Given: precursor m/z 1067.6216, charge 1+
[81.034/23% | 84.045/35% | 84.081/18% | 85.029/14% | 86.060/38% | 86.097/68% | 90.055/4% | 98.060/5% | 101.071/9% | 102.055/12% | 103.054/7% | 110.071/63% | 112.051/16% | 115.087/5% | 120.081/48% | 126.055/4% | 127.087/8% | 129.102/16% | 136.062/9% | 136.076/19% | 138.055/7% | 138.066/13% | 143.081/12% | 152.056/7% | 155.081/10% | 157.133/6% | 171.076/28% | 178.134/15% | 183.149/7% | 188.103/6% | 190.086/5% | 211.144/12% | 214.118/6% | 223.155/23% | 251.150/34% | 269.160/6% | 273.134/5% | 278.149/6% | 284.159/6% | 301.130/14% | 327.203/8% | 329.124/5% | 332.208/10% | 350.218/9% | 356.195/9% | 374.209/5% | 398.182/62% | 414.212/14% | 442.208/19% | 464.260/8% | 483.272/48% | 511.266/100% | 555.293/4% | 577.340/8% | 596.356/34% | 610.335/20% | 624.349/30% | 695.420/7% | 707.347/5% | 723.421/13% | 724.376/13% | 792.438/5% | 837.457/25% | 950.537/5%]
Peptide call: IPYHIVNIV
Confidence in the match: almost certain
Modifications: none
Formula: C52H82N12O12
Theoretical neutral mass: 1066.6175 Da
Error: -3.0 ppm
Matched intensity: 51%
Bond coverage: 7 of 8
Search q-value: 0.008
Taxon: Homo sapiens
Precursor neutral mass: 1066.614 Da
Order not shown by the fragments: I1-P2
Ion assignments:
* 511.266 = b4
* 86.097 = imm. L/I
* 110.071 = imm. H
* 398.182 = int. PYH
* 483.272 = a4
* 596.356 = a5
* 624.349 = b5
* 837.457 = b7
* 610.335 = int. PYHIV
* 136.076 = imm. Y
* 414.212 = int. YHI
* 723.421 = b6
* 724.376 = int. PYHIVN
* 211.144 = b2
* 350.218 = int. HIV
* 464.260 = int. HIVN
* 327.203 = y3-18
* 183.149 = a2
* 695.420 = a6
* 374.209 = b3
* 950.537 = b8

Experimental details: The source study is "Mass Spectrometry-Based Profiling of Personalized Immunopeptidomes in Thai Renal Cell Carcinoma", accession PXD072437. Source species: Homo sapiens. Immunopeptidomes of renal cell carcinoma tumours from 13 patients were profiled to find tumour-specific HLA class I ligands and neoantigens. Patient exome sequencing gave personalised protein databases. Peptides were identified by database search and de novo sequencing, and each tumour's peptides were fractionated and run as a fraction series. Conditions of this sample: material: kidney tumour tissue; clinical group: renal cell carcinoma; extract: HLA class I immunopeptides (W6/32 immunoprecipitation); fraction: 6. Digestion: none; peptides measured without protease treatment. The instrument was Q Exactive HF.